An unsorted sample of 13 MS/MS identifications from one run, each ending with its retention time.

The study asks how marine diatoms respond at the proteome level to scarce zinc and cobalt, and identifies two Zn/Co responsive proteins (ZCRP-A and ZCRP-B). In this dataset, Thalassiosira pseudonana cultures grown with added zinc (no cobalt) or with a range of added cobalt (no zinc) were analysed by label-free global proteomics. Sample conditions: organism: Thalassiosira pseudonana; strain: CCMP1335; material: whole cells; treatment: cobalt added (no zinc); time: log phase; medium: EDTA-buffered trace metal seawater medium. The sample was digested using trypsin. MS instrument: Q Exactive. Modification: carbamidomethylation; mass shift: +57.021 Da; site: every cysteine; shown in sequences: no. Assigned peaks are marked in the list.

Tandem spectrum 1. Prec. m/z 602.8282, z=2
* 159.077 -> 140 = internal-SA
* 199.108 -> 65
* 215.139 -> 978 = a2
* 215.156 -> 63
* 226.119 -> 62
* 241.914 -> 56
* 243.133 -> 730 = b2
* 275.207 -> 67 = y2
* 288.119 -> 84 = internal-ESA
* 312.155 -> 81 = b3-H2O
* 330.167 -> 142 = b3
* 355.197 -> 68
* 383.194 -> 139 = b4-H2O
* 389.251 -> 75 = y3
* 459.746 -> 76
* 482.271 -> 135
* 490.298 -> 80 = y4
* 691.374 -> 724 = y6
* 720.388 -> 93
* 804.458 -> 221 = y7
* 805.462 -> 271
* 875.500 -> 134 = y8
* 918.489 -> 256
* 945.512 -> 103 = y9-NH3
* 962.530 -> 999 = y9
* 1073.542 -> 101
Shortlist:
1. IESALSNTNKK (99%)
RT: 11.4 min

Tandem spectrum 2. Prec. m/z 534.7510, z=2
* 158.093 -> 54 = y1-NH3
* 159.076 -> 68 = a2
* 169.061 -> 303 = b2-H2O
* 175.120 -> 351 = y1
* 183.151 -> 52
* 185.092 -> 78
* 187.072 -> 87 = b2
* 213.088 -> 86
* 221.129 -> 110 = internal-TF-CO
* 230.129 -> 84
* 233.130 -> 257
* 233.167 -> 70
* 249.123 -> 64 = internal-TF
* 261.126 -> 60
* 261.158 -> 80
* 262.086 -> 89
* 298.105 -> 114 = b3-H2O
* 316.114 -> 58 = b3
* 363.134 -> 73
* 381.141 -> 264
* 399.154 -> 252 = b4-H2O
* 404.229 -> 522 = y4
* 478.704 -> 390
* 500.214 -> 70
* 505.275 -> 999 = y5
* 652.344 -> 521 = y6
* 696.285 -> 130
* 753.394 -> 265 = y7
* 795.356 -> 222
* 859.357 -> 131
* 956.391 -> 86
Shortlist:
1. EGETFTGTAR (99%)
RT: 31.3 min

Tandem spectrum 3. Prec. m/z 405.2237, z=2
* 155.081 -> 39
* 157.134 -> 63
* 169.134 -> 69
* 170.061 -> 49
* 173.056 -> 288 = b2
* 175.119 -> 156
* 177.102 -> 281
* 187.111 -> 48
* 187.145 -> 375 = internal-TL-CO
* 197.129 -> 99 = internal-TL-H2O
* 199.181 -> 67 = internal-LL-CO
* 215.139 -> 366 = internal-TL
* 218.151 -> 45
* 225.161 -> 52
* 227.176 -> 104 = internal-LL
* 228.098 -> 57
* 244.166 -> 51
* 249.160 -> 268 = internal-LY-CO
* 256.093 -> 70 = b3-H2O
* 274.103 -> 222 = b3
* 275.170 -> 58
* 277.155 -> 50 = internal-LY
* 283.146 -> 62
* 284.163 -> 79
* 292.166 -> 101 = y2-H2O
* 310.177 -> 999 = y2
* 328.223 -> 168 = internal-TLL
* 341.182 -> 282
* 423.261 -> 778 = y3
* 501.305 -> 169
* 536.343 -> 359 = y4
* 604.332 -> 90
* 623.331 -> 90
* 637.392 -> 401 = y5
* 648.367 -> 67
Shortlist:
1. GDTLLYK (95%)
RT: 46.5 min

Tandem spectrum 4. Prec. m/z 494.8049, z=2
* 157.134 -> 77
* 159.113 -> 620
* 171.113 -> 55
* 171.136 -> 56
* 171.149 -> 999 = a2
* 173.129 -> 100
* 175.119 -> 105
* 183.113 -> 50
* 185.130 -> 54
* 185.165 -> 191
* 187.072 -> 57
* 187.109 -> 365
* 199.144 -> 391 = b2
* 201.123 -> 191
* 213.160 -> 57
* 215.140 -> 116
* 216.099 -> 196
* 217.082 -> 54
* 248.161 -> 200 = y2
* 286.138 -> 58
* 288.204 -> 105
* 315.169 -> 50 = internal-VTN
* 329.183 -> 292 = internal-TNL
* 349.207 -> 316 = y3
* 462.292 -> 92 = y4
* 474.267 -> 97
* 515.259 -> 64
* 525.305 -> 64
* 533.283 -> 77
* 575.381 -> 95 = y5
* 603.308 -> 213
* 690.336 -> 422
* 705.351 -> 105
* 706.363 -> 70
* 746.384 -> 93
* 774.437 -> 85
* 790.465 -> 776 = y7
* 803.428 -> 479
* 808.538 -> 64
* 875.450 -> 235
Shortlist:
1. VVTNLITTK (99%)
RT: 53.5 min

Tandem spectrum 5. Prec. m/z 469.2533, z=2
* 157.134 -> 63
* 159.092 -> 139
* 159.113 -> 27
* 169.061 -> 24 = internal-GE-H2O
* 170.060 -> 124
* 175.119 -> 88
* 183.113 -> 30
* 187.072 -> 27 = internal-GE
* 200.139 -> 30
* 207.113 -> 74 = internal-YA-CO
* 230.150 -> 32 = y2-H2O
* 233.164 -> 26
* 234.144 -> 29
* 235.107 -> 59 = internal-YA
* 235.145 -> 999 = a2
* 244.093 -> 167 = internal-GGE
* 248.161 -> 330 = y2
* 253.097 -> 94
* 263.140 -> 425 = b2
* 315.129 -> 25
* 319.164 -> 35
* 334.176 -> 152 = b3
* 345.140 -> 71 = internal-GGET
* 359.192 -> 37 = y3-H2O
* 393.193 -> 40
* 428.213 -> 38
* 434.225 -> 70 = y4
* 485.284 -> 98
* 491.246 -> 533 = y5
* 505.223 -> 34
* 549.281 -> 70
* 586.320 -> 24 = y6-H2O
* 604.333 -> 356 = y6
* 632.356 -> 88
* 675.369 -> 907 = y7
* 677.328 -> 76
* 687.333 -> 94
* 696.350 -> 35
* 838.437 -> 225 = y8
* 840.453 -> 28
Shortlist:
1. VYAIGGETK (99%)
RT: 37.0 min

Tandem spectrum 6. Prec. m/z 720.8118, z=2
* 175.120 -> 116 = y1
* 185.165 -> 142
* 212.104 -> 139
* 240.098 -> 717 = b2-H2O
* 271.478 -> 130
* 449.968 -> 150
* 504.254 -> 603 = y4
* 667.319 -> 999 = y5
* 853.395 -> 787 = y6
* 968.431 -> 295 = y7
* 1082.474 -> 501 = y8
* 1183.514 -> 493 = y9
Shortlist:
1. EQTNDWYNTNR (99%)
RT: 47.4 min

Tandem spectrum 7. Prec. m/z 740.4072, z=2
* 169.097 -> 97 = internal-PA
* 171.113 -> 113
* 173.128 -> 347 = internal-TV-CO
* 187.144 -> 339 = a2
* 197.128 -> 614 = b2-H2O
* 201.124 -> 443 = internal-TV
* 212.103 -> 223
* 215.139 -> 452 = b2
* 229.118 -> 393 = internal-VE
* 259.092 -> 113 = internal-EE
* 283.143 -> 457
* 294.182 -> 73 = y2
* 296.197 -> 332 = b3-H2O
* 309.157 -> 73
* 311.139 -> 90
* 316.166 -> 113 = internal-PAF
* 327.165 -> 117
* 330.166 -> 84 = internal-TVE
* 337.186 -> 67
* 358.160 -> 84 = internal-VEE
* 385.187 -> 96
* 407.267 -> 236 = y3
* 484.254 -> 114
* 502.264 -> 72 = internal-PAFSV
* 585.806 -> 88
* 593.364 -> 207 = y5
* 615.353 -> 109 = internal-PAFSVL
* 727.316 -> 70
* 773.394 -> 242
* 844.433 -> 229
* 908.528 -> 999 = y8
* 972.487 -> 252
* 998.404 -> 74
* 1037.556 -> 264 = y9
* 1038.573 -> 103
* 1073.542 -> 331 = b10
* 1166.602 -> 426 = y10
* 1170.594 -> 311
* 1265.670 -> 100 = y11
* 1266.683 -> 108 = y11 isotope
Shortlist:
1. ITVEEPAFSVLFK (99%)
RT: 139.3 min

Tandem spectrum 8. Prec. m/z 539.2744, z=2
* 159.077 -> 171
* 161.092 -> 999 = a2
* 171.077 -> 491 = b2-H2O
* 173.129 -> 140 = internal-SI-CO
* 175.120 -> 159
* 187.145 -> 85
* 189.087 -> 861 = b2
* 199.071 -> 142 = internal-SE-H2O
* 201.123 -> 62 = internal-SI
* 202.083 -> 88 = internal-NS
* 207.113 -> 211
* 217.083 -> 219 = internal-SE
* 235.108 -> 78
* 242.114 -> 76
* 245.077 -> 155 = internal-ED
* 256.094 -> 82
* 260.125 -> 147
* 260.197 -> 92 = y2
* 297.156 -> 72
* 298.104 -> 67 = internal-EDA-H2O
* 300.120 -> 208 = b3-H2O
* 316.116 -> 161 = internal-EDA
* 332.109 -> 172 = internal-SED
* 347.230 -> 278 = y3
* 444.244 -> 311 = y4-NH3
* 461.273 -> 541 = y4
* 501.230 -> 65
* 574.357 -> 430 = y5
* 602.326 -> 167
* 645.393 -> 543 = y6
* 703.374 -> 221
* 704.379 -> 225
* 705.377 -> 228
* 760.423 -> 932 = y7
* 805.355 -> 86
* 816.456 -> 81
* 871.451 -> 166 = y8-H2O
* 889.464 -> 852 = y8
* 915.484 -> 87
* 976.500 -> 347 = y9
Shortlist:
1. TSEDAINSIK (99%)
Probably mixed in: TGTLTEQGLR (2+), giving b2 159.077, y1 175.120, b3 260.125, y5 602.326, y6 703.374, y7 816.456
RT: 41.5 min

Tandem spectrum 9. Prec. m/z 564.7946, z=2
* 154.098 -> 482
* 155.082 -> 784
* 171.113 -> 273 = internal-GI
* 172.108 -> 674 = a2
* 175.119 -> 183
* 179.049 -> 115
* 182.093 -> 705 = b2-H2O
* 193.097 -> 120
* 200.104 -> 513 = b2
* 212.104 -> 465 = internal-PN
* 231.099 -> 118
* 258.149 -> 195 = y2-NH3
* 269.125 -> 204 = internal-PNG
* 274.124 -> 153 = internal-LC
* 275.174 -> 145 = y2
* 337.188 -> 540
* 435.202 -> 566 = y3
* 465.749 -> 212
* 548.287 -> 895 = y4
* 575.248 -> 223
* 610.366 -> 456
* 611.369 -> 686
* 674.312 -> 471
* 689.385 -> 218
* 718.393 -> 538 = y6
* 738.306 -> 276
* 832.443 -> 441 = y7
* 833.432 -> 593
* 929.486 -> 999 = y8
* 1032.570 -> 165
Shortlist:
1. QAPNGILCQK (99%)
RT: 42.2 min

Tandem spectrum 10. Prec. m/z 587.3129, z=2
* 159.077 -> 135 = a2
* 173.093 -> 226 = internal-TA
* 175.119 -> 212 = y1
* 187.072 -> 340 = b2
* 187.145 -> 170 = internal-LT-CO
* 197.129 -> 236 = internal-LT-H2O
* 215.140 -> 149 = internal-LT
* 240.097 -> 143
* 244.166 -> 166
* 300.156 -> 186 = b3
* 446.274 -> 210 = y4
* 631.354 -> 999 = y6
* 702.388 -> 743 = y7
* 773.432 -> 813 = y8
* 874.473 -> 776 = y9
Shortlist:
1. GELTAANATVAR (99%)
RT: 40.2 min

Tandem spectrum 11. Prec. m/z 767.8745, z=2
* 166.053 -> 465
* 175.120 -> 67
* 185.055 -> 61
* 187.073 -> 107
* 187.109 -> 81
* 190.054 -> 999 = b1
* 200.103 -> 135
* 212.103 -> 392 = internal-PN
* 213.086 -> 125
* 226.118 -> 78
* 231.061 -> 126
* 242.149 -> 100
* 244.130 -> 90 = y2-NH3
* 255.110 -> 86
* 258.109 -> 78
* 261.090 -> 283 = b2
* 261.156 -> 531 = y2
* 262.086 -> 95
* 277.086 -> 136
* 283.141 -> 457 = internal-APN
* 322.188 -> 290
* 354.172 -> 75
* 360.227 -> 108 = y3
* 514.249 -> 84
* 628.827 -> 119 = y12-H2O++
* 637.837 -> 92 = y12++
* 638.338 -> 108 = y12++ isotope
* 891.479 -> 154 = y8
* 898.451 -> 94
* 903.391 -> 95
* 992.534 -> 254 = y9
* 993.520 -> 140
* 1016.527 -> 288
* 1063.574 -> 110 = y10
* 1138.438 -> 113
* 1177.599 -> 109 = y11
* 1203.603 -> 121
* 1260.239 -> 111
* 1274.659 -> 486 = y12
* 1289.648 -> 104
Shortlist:
1. [Acetyl]-M[Oxidation]APNATETTSLVNK (99%)
RT: 56.5 min

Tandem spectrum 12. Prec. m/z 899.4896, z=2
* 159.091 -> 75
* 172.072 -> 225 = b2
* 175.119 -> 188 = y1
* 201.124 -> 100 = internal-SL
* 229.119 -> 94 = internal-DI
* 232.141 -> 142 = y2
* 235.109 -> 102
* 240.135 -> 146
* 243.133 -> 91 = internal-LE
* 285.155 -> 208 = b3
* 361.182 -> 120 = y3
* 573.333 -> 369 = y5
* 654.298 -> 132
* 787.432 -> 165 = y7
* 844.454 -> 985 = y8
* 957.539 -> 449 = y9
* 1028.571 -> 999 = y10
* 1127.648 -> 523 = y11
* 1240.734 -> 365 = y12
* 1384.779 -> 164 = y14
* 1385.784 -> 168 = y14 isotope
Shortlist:
1. GNLEGSLVALGVDIVEGR (99%)
RT: 148.0 min

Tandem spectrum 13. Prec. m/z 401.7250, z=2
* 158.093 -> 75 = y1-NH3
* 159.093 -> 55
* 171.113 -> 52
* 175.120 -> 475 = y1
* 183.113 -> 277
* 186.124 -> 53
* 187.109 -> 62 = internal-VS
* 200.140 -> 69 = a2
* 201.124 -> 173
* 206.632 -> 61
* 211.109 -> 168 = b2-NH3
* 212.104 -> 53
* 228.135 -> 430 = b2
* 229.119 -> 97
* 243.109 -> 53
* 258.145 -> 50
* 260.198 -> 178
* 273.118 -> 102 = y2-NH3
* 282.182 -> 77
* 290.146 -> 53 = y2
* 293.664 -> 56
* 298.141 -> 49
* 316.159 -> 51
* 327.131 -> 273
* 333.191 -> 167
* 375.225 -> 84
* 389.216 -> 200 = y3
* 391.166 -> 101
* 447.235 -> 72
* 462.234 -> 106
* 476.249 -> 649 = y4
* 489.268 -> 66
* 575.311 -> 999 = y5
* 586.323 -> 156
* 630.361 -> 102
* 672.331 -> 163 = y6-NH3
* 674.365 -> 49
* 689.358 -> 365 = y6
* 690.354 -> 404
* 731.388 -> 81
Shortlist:
1. LNVSVDR (99%)
RT: 37.5 min